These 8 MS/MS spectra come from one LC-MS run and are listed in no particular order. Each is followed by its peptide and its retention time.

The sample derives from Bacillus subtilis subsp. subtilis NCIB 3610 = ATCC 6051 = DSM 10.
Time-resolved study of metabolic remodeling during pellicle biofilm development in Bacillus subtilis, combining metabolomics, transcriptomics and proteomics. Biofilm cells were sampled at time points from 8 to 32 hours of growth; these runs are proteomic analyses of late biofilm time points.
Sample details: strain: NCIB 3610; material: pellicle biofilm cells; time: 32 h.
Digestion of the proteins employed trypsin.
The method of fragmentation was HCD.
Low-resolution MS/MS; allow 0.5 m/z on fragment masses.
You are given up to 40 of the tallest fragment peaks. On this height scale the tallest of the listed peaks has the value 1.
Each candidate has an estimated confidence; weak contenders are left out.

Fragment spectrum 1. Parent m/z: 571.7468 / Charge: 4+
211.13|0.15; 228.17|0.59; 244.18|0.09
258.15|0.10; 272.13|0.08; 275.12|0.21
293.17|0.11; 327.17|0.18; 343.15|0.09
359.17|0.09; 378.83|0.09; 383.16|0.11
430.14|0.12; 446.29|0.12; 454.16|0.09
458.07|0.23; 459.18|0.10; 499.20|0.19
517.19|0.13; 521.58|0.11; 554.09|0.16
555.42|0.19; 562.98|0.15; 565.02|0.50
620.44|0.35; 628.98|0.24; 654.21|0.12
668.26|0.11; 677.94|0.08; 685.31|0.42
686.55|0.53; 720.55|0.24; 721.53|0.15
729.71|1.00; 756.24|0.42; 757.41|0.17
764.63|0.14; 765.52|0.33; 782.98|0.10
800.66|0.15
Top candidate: VQVGDADAASNQSEEEHSHHH, confident
Fragment assignments: 228.17 = b2, 275.12 = y2-H2O, 293.17 = y2, 327.17 = b3, 430.14 = y3, 499.20 = b5, 517.19 = y4, 565.02 = y9++, 628.98 = y10++, 654.21 = y5, 668.26 = b7-NH3, 677.94 = b14-H2O++, 685.31 = b7, 686.55 = y19+++ or b14++, 729.71 = y12++, 756.24 = b8, 757.41 = b8 iso1, 764.63 = y13++
Retention time: 16.5 min

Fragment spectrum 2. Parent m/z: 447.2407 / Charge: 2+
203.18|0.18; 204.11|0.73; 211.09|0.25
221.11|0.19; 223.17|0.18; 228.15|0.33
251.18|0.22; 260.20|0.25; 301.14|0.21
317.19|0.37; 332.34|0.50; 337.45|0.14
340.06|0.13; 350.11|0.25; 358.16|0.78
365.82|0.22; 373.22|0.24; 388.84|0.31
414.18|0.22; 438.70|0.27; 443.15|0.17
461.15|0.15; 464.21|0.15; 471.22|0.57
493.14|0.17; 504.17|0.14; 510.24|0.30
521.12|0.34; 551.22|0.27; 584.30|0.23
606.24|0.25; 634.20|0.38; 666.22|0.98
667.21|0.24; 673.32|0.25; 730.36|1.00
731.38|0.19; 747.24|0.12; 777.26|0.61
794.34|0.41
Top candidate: VQDSFIGK, confident
Fragment assignments: 204.11 = y2, 211.09 = b2-NH3, 228.15 = b2, 317.19 = y3, 464.21 = y4, 551.22 = y5, 666.22 = y6, 667.21 = y6 iso1, 673.32 = b6-NH3, 747.24 = b7, 794.34 = y7
Retention time: 26.1 min

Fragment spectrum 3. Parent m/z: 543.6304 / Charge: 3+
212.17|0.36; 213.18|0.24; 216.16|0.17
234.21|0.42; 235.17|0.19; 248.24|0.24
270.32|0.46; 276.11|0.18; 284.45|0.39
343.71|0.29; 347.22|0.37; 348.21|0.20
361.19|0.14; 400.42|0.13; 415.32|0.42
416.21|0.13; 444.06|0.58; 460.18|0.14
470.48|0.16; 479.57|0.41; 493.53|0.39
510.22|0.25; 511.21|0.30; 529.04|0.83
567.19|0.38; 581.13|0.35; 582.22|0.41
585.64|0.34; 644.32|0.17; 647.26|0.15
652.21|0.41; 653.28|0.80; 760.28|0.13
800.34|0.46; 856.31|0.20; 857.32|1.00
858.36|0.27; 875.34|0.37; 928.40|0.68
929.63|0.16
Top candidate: SREGHFDGVAIVLTK, confident
Fragment assignments: 248.24 = y2, 361.19 = y3, 415.32 = b7++, 444.06 = b8++, 460.18 = y4, 493.53 = b9++, 529.04 = b10++, 567.19 = b5, 585.64 = b11++, 644.32 = y6, 800.34 = y8
Retention time: 35.8 min

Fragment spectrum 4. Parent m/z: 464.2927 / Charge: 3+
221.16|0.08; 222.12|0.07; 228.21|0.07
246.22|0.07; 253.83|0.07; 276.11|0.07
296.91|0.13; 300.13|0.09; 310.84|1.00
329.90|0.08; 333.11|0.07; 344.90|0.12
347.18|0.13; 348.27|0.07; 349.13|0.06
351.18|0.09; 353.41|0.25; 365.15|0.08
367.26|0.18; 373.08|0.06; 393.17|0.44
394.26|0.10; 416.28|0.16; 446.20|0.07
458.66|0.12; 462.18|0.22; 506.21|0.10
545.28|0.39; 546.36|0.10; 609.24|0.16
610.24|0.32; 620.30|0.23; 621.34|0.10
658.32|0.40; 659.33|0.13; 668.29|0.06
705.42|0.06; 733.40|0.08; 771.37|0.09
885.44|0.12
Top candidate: RVHINILEIKR, confident
Fragment assignments: 228.21 = a2, 253.83 = b4++, 310.84 = b5++, 329.90 = y5++, 365.15 = a3, 367.26 = b6++, 393.17 = b3, 394.26 = b3 iso1, 416.28 = y3, 506.21 = b4, 545.28 = y4, 546.36 = y4 iso1, 620.30 = b5, 621.34 = b5 iso1, 658.32 = y5, 659.33 = y5 iso1, 733.40 = b6, 771.37 = y6, 885.44 = y7
Retention time: 31.2 min

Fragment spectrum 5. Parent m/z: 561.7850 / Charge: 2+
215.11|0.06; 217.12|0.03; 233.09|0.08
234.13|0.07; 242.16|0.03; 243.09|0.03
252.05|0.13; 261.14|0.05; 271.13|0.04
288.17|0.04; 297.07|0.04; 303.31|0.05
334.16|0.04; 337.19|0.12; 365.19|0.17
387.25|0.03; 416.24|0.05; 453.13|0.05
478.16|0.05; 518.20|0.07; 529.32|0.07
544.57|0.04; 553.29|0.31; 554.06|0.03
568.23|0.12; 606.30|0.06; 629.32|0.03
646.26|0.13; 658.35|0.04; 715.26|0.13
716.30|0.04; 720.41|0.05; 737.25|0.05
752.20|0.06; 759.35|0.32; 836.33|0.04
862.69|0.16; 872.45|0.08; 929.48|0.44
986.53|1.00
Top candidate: EMFGELLQR, confident
Fragment assignments: 233.09 = a2, 243.09 = b2-H2O, 261.14 = b2, 303.31 = y2, 416.24 = y3, 529.32 = y4, 658.35 = y5, 715.26 = y6, 716.30 = y6 iso1, 862.69 = y7
Retention time: 44.7 min

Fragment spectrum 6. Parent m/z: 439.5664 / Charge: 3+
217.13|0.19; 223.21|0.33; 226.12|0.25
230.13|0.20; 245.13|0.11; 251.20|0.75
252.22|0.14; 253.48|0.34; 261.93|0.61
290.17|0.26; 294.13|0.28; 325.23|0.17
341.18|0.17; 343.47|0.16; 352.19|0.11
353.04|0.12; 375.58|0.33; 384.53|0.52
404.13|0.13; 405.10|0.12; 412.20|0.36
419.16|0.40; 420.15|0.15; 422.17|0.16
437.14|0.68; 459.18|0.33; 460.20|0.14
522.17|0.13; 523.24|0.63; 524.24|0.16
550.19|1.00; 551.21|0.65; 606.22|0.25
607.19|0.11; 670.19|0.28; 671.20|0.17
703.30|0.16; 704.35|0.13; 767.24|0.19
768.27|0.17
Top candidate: HLWLPFTQM(ox)K, confident
Fragment assignments: 223.21 = a2, 251.20 = b2, 294.13 = y2, 384.53 = y6++, 404.13 = y3-H2O, 419.16 = b3-H2O, 420.15 = b3-H2O iso1, 422.17 = y3, 437.14 = b3, 523.24 = y4, 524.24 = y4 iso1, 550.19 = b4, 670.19 = y5, 767.24 = y6
Retention time: 45.0 min

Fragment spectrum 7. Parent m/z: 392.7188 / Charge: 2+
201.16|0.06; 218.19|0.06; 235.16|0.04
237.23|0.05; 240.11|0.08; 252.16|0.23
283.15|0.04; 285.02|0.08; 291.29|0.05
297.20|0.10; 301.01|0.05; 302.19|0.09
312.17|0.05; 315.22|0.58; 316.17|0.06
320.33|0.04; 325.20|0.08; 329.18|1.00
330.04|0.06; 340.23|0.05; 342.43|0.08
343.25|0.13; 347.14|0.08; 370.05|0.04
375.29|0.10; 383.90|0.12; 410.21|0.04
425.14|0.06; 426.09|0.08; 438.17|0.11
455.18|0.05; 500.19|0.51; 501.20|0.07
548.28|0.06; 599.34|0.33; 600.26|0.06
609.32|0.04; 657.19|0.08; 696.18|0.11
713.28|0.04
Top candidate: ANVGQPAK, confident
Fragment assignments: 201.16 = y2-NH3, 218.19 = y2, 285.02 = b3, 297.20 = y3-H2O, 315.22 = y3, 325.20 = b4-NH3, 342.43 = b4, 383.90 = p-H2O++, 500.19 = y5, 501.20 = y5 iso1, 599.34 = y6, 600.26 = y6 iso1, 713.28 = y7
Retention time: 14.8 min

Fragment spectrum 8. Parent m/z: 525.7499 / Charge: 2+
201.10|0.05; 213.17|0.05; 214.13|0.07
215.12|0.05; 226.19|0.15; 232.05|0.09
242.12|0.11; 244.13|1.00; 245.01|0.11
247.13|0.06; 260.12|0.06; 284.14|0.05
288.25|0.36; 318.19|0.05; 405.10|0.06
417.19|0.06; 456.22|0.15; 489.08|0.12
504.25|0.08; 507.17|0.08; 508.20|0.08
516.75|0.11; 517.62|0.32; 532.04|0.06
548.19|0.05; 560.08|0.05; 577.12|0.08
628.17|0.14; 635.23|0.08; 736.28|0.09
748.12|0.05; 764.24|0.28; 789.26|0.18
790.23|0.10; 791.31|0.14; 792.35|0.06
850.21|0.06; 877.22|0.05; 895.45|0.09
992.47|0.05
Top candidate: QMYTAPDPK, confident
Fragment assignments: 226.19 = y2-H2O, 232.05 = a2, 242.12 = b2-H2O, 244.13 = y2, 260.12 = b2, 405.10 = b3-H2O, 456.22 = y4, 507.17 = b4-NH3, 516.75 = p-H2O++, 517.62 = p-NH3++, 577.12 = b5-H2O, 628.17 = y6, 789.26 = b7-H2O, 791.31 = y7, 792.35 = y7 iso1
Retention time: 22.7 min